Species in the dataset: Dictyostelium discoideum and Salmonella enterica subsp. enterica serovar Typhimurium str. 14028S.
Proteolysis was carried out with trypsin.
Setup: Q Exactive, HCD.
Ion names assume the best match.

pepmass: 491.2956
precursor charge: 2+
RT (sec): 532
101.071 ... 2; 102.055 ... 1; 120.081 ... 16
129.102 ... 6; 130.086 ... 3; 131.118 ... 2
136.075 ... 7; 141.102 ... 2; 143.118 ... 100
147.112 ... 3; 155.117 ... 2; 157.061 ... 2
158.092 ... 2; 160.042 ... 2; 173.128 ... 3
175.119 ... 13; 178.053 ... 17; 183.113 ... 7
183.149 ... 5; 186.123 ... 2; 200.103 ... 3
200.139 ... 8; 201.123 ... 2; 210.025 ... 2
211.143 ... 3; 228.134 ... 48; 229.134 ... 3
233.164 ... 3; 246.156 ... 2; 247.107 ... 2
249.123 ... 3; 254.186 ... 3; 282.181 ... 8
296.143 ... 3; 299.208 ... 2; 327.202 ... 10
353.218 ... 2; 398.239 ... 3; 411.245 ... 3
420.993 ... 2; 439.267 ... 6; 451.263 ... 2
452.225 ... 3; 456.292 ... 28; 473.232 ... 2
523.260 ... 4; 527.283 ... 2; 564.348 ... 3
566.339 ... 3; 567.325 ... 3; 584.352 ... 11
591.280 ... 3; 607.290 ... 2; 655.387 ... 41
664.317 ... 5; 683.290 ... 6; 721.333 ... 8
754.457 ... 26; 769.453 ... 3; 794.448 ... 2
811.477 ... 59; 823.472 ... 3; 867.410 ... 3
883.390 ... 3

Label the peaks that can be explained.
175.119 (y1+); 246.156 (y2+); 456.292 (y4+); 584.352 (y5+); 655.387 (y6+); 754.457 (y7+); 811.477 (y8+); 228.134 (b2+); 327.202 (b3+); 398.239 (b4+); 158.092 (y1-NH3+); 439.267 (y4-NH3+); 567.325 (y5-NH3+); 794.448 (y8-NH3+); 143.118 (a1+); 200.139 (a2+); 299.208 (a3+); 183.149 (int(PI-CO)); 200.103 (int(AQ)); 211.143 (int(PI)); 282.181 (int(PIA)); 101.071 (imm(Q))

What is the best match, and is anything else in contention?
{"(cam)-IGVAQPIAR": 0.85, "something unlisted": 0.15}

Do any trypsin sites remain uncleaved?
Zero.

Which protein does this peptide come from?
EGF-like domain-containing protein (DDB_G0270488, Q55E77, Dictyostelium discoideum), residues 426 to 434.

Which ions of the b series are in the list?
b2, b3 and b4.

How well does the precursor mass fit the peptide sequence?
m/z (calc) = 491.2956; error = -0.1 ppm.